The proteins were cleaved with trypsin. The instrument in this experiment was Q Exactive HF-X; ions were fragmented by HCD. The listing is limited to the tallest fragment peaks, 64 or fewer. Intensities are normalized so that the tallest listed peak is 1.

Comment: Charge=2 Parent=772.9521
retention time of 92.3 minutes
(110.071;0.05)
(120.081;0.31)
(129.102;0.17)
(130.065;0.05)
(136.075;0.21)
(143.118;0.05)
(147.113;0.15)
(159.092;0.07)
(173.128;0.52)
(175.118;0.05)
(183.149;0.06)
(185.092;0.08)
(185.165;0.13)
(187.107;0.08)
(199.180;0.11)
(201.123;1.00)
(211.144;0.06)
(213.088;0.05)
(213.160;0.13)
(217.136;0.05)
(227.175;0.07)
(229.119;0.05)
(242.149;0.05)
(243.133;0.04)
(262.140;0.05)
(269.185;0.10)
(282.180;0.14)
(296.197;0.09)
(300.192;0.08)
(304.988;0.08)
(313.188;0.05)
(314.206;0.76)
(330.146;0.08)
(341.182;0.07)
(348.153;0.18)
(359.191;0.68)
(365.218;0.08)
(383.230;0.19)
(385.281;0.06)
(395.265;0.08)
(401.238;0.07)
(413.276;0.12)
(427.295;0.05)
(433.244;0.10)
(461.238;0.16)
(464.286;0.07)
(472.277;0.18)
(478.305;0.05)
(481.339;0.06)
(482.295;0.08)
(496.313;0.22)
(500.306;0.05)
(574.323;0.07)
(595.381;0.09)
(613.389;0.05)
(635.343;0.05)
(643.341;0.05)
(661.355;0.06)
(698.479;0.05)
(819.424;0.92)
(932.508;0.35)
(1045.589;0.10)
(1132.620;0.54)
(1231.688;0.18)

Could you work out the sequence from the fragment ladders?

The neutral mass of the precursor (m/z 772.9521, 2+) is 1543.890 Da.

y ions read from the C-terminal end; the starting point is water plus a proton (19.018):
y1 147.113: +128.095 = K
y2 262.140: +115.027 = D
y3 359.191: +97.051 = P
y4 472.277: +113.086 = L/I
y5 635.343: +163.066 = Y
y7 819.424: +184.081 = a gap, perhaps P + S
y8 932.508: +113.084 = L/I
y9 1045.589: +113.081 = L/I
y10 1132.620: +87.031 = S
y11 1231.688: +99.068 = V
Subtract the last y ion from the whole peptide (MH+): 313.21 = a gap, left open

For the b series, read from the N-terminus and start from a proton (1.007):
b2 201.123: +200.116 = a gap, perhaps L/I + S, or T + V
b3 314.206: +113.083 = L/I
b4 413.276: +99.070 = V
b5 500.306: +87.030 = S
b6 613.389: +113.083 = L/I

Sequence with mass gaps: <200.116>LVSLL<184.081>YLPDK. L is written for L/I.

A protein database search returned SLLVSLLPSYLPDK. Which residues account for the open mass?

200.116 Da is SL, whose residues add up to 200.116.
184.081 Da is PS, whose residues add up to 184.085.
Whole peptide: calculated 1543.886 Da, measured 1543.890.

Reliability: 0.99
Labelled peaks:
ion	m/z
y1	147.113
y2	262.140
y3	359.191
y4	472.277
y5	635.343
y7	819.424
y8	932.508
y9	1045.589
y10	1132.620
y11	1231.688
b2	201.123
b3	314.206
b4	413.276
b5	500.306
b6	613.389
y1-H2O	129.102
y3-H2O	341.182
b3-H2O	296.197
b4-H2O	395.265
b5-H2O	482.295
b6-H2O	595.381
a2	173.128
a4	385.281
int LP-CO	183.149
int PS	185.092
int LV-CO	185.165
int VS	187.107
int LL-CO	199.180
int LP	211.144
int PD	213.088
int LV	213.160
int LL	227.175
int LVS-H2O	282.180
int LVS	300.192
int PSY-H2O	330.146
int PSY	348.153
int LPSY	461.238
immonium Y	136.075